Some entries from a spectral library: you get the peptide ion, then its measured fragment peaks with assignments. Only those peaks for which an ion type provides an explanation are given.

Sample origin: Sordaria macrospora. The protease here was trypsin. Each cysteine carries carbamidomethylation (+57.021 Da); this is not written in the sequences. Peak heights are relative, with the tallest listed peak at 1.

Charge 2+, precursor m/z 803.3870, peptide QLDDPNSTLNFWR
> (120.081, 0.01) imm(F)
> (175.119, 0.10) y1
> (184.108, 0.03) internal PN-CO
> (212.103, 0.11) internal PN
> (214.154, 0.20) a2
> (224.140, 0.07) b2-H2O
> (225.123, 0.10) b2-NH3
> (231.061, 0.04) internal DD
> (242.150, 0.07) b2
> (299.134, 0.03) internal PNS
> (339.166, 0.08) b3-H2O
> (340.150, 0.09) b3-NH3
> (357.177, 0.02) b3
> (361.198, 0.11) y2
> (454.193, 0.30) b4-H2O
> (455.177, 0.04) b4-NH3
> (472.203, 0.04) b4
> (508.265, 0.09) y3
> (558.778, 0.02) y9-H2O^2
> (559.275, 0.04) y9-NH3^2
> (567.786, 0.05) y9^2
> (622.309, 0.15) y4
> (666.276, 0.03) b6-NH3
> (735.396, 0.15) y5
> (753.306, 0.02) b7-NH3
> (794.380, 0.20) p-H2O^2
> (836.443, 0.15) y6
> (905.463, 0.02) y7-H2O
> (923.472, 0.25) y7
> (1020.486, 0.03) y8-NH3
> (1037.517, 0.15) y8
> (1080.492, 0.01) b10-H2O
> (1116.559, 0.03) y9-H2O
> (1117.537, 0.10) y9-NH3
> (1134.568, 1.00) y9
> (1249.601, 0.11) y10
> (1364.621, 0.27) y11
Confidence in the match: 99%

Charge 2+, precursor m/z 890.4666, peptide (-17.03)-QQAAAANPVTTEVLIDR
> (143.081, 0.03) internal AA
> (169.133, 0.02) internal PV-CO
> (175.119, 0.12) y1
> (197.129, 0.02) internal PV
> (212.103, 0.02) a2
> (214.118, 0.03) internal AAA
> (240.098, 0.11) b2
> (257.126, 0.04) internal AAN
> (283.141, 0.05) a3
> (290.146, 0.12) y2
> (311.135, 0.74) b3
> (328.161, 0.03) internal AAAN
> (354.177, 0.13) a4
> (382.172, 0.94) b4
> (403.230, 0.06) y3
> (425.213, 0.02) a5
> (453.209, 0.61) b5
> (516.315, 0.11) y4
> (524.245, 0.15) b6
> (615.383, 0.08) y5
> (627.330, 0.01) internal PVTTEV
> (638.288, 0.04) b7
> (744.427, 0.06) y6
> (845.468, 0.09) y7
> (946.523, 0.20) y8
> (1142.639, 1.00) y10
> (1239.657, 0.04) y11-NH3
> (1256.691, 0.31) y11
> (1257.694, 0.37) y11 13C
> (1327.722, 0.23) y12
Confidence in the match: 99%

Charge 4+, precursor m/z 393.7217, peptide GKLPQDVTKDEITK
> (129.102, 1.00) y1-H2O
> (130.086, 0.16) y1-NH3
> (147.113, 0.21) y1
> (169.097, 0.05) b2-NH3
> (173.128, 0.04) internal VT-CO
> (186.124, 0.46) b2
> (187.108, 0.37) internal DV-CO
> (201.123, 0.09) internal VT
> (211.143, 0.04) internal LP
> (215.102, 0.06) internal DV
> (226.118, 0.09) internal PQ
> (230.150, 0.15) y2-H2O
> (245.076, 0.05) internal DE
> (248.161, 0.25) y2
> (281.197, 0.41) b3-H2O
> (299.208, 0.49) b3
> (341.145, 0.10) internal PQD
> (345.176, 0.02) internal TKD
> (358.160, 0.02) internal DEI
> (361.243, 0.06) y3
> (368.265, 0.08) a4
> (396.259, 0.09) b4
> (409.222, 0.10) y7-NH3^2
> (454.233, 0.06) internal LPQD
> (467.264, 0.03) y8^2
> (486.253, 0.03) internal KDEI
> (490.286, 0.09) y4
> (524.779, 0.07) y9^2
> (580.293, 0.03) y10-NH3^2
> (587.299, 0.09) y5-H2O
> (605.315, 0.44) y5
> (622.317, 0.04) b6-NH3
> (639.349, 0.03) b6
> (733.408, 0.19) y6
> (834.459, 0.62) y7
Confidence in the match: 99%

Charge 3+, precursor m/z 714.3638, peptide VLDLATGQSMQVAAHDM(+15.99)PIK
> (173.092, 0.08) internal AT
> (185.128, 0.09) internal LA
> (185.165, 1.00) a2
> (186.087, 0.06) internal GQ
> (201.123, 0.22) internal LD-CO
> (213.159, 0.40) b2
> (229.118, 0.30) internal LD
> (300.155, 0.18) internal DLA
> (328.186, 0.94) b3
> (342.203, 0.10) internal LDL
> (357.250, 0.23) y3
> (440.286, 0.09) y4-CH4SO
> (504.286, 0.13) y4
> (619.310, 0.10) y5
> (692.368, 0.10) y6-CH4SO
> (756.366, 0.18) y6
> (763.404, 0.10) y7-CH4SO
> (764.863, 0.10) y14^2
> (819.413, 0.13) b16^2
> (827.409, 0.14) y7
> (834.451, 0.22) y8-CH4SO
> (841.900, 0.04) y16-H2O^2
> (842.402, 0.11) y16-NH3^2
> (850.901, 0.13) y16^2
> (898.445, 0.54) y8
> (997.510, 0.22) y9
> (1125.553, 0.08) y10
> (1126.543, 0.13) b11-H2O
> (1256.604, 0.16) y11
> (1343.659, 0.31) y12
> (1471.702, 0.05) y13
> (1528.705, 0.08) y14
> (1565.775, 0.12) y15-CH4SO
> (1629.774, 0.44) y15
Confidence in the match: 99%